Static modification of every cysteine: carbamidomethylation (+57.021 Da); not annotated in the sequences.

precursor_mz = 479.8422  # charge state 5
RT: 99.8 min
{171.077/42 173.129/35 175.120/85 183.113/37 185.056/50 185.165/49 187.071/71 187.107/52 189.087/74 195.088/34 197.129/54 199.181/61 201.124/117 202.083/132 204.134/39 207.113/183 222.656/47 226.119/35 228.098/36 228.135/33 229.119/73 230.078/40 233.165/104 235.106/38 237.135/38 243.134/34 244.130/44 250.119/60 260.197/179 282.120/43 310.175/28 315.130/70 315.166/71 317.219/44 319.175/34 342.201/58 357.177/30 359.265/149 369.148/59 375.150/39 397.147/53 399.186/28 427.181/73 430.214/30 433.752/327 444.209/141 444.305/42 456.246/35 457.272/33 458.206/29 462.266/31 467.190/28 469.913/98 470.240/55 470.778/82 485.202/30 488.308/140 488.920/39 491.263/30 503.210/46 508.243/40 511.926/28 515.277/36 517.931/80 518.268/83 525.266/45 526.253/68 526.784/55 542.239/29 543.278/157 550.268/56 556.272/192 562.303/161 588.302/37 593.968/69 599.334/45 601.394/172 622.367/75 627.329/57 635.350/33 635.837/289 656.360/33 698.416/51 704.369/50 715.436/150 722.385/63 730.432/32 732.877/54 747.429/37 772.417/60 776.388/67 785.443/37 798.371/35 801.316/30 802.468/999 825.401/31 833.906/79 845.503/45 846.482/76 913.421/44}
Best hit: STGEQIIDSGHFAADHIGDRLR
Probability correct: 0.99
Modifications: none
Formula: C101H159N33O35
Calculated monoisotopic mass: 2394.1676 Da
Precursor error: +2.9 ppm
Explained intensity: 32%
Backbone bonds with an ion: 15 of 21
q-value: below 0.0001
Species: Caenorhabditis elegans
Observed mass: 2394.175 Da
What each peak is: y1 +R at 175.12, y3 +RL at 444.31, y3++ at 222.66, y7++ at 433.75, y8++ +D at 491.26, y9++ +A at 526.78, y10++ +A at 562.30, y11++ +F at 635.84, y12++ +H at 704.37, y12+++ at 469.91, y13++ +G at 732.88, y13+++ at 488.92, y14++ +S at 776.39, y14+++ at 517.93, y15++ +D at 833.91, y15+++ at 556.27, y16+++ +I at 593.97, b2 +ST at 189.09, b4 +GE at 375.15, b5 +Q at 503.21, y9-NH3++ at 518.27, y11-NH3++ at 627.33, b2-H2O at 171.08, b3-H2O at 228.10, b5-H2O at 485.20, b9-H2O at 913.42, internal-SGH at 282.12, internal-GEQ at 315.13, internal-IID at 342.20, internal-DSGH at 397.15

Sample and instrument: The study's record names Caenorhabditis elegans and Homo sapiens. The digestion used trypsin. Run on Q Exactive HF, fragmented with HCD.